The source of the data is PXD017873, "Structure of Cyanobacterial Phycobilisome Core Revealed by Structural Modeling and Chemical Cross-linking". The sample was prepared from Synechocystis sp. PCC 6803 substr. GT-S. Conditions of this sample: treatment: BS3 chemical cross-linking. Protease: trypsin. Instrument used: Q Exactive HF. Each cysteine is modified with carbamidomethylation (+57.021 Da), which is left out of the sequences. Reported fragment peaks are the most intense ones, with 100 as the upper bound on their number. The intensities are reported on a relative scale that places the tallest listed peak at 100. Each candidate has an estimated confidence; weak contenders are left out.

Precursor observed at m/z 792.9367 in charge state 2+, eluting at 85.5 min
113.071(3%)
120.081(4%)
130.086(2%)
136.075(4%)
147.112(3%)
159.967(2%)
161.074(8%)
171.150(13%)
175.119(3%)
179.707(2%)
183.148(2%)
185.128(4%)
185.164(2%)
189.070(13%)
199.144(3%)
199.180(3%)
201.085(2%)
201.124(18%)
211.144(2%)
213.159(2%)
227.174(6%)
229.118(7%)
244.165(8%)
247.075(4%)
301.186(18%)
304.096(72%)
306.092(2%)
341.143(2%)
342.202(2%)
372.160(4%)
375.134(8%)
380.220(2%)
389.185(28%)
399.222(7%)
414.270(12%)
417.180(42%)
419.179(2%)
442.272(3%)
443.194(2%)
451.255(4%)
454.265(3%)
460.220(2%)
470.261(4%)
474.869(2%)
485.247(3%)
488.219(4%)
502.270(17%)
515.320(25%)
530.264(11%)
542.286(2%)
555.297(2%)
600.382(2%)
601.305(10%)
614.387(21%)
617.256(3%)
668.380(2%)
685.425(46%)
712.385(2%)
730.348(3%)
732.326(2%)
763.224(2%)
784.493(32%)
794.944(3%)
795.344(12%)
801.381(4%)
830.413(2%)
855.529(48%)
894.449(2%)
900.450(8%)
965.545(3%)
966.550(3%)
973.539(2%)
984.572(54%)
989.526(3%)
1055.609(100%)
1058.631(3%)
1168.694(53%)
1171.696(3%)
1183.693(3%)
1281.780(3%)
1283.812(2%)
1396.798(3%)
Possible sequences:
#1 GMDILAEAVAVTLGPK, probability 99%
Modified residues: none
Formula: C70H121N17O22S
Share of listed intensity explained: 82%
Cleavages seen: 14 of 15
Protein: Chaperonin GroEL 1 (groEL1, Q05972)
Residues: 18-33
Observed mass: 1583.859 Da
Assignments: 1055.609 y11; 304.096 b3; 984.572 y10; 1168.694 y12; 855.529 y9; 685.425 y7; 417.180 b4; 784.493 y8; 389.185 a4; 515.320 y5; 614.387 y6; 201.124 internal VT; 301.186 y3; 502.270 a5; 189.070 b2; 414.270 y4; 530.264 b5; 601.305 b6; 900.450 b9; 244.165 y2; 161.074 a2; 229.118 internal DI; 227.174 internal IL; 247.075 internal MD; 801.381 b8; 185.128 internal LA; 1281.780 y13; 147.112 y1; 1396.798 y14; 730.348 b7; 199.180 internal IL-CO; 342.202 internal DIL; 201.085 internal AE; 130.086 y1-NH3